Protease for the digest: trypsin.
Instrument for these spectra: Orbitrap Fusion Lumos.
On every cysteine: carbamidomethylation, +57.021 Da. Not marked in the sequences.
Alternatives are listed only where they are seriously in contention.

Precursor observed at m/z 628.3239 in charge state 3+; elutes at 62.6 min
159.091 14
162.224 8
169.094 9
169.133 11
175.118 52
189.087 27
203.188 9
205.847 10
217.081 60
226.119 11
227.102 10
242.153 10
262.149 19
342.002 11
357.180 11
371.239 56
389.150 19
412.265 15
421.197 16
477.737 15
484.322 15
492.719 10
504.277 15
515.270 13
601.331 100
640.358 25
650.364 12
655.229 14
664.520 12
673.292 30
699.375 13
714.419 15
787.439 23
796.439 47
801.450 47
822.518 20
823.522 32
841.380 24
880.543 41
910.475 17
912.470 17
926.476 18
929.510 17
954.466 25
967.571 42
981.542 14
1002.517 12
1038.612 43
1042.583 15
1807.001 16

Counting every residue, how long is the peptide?
A total of 16 residues.

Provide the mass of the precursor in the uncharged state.
Neutral mass = 3 × (m/z − 1.00728) = 1881.950 Da.

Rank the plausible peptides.
MCRPQPALQSLPLESR
Chance of being right: 0.99
Next best: none in contention

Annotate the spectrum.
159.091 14 ?
162.224 8 ?
169.094 9 ?
169.133 11 ?
175.118 52 y1
189.087 27 internal ES-CO
203.188 9 ?
205.847 10 ?
217.081 60 internal ES
226.119 11 internal PQ
227.102 10 ?
242.153 10 ?
262.149 19 y2
342.002 11 ?
357.180 11 ?
371.239 56 ?
389.150 19 ?
412.265 15 ?
421.197 16 b7 2+
477.737 15 b8 2+
484.322 15 ?
492.719 10 ?
504.277 15 y4
515.270 13 ?
601.331 100 y5
640.358 25 ?
650.364 12 ?
655.229 14 ?
664.520 12 ?
673.292 30 b5
699.375 13 ?
714.419 15 y6
787.439 23 y14-H2O 2+
796.439 47 y14 2+
801.450 47 y7
822.518 20 ?
823.522 32 ?
841.380 24 b7
880.543 41 ?
910.475 17 ?
912.470 17 y8-NH3
926.476 18 a8
929.510 17 y8
954.466 25 b8
967.571 42 ?
981.542 14 ?
1002.517 12 ?
1038.612 43 ?
1042.583 15 y9
1807.001 16 ?

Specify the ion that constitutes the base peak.
The signal at m/z 601.331 is annotated y5: the last 5 residues (PLESR), charge 1+.

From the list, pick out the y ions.
y1, y2, y4, y5, y6, y7, y8, y9 and y14.